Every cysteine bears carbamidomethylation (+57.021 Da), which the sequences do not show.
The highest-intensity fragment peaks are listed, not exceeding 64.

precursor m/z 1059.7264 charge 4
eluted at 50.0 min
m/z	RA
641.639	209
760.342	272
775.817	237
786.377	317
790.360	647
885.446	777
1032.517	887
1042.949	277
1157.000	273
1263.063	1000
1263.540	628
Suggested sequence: VLSDSHFVFYNNTTSPDGAVQHQGDNRTGEGDGDDEQVK, uncertain, 60%
Peaks accounted for:
- 790.360: y7
- 760.342: y14^2
- 1042.949: y19^2
- 786.377: b7
- 885.446: b8
- 1032.517: b9

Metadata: Taxonomy: Klebsiella pneumoniae. The proteins had been digested by trypsin. The peptides were measured on TripleTOF 5600.